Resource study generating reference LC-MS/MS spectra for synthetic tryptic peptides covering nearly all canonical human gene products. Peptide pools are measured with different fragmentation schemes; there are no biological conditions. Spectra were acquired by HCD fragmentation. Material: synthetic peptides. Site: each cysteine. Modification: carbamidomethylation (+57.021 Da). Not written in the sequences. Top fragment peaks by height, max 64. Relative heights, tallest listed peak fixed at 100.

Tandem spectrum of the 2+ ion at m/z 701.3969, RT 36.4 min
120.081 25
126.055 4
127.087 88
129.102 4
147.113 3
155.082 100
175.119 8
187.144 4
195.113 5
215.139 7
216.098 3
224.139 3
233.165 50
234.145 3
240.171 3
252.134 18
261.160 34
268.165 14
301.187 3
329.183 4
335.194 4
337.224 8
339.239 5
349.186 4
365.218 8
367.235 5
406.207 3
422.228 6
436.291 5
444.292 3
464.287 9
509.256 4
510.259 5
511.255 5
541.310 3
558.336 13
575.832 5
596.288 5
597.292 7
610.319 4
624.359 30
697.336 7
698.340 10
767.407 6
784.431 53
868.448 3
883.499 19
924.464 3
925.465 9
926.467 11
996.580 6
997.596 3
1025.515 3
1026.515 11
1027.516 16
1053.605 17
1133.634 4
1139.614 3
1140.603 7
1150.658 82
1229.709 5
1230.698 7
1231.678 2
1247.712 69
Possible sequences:
1. GPPPGIVPENGLVR	0.99
Molecular formula: C63H104N18O18
Theoretical neutral mass: 1400.7776 Da
Matched intensity: 67%
Bond coverage: 9 of 13
Order taken from the database: G1-P2, P8-E9, G11-V13
Labelled peaks:
120.081 25 = none
126.055 4 = none
127.087 88 = a2
129.102 4 = none
147.113 3 = none
155.082 100 = b2
175.119 8 = y1
187.144 4 = none
195.113 5 = int PP
215.139 7 = none
216.098 3 = none
224.139 3 = a3
233.165 50 = none
234.145 3 = none
240.171 3 = none
252.134 18 = b3
261.160 34 = none
268.165 14 = int PGI
301.187 3 = none
329.183 4 = none
335.194 4 = none
337.224 8 = none
339.239 5 = none
349.186 4 = b4
365.218 8 = int PPGI
367.235 5 = int PGIV
406.207 3 = b5
422.228 6 = none
436.291 5 = none
444.292 3 = y4
464.287 9 = int PPGIV
509.256 4 = none
510.259 5 = none
511.255 5 = int PENGL
541.310 3 = y5-NH3
558.336 13 = y5
575.832 5 = y11^2+
596.288 5 = none
597.292 7 = none
610.319 4 = int PENGLV
624.359 30 = y12^2+
697.336 7 = none
698.340 10 = none
767.407 6 = y7-NH3
784.431 53 = y7
868.448 3 = none
883.499 19 = y8
924.464 3 = none
925.465 9 = none
926.467 11 = none
996.580 6 = y9
997.596 3 = none
1025.515 3 = none
1026.515 11 = none
1027.516 16 = none
1053.605 17 = y10
1133.634 4 = y11-NH3
1139.614 3 = none
1140.603 7 = none
1150.658 82 = y11
1229.709 5 = y12-H2O
1230.698 7 = none
1231.678 2 = none
1247.712 69 = y12
Another precursor seems to contribute: LFITGGITSSSTSK (2+), giving y1 147.113, y2 234.145, b2 261.160, y3 335.194, y4 422.228, y5 509.256, y6 596.288, y7 697.336, y10 924.464, y11 1025.515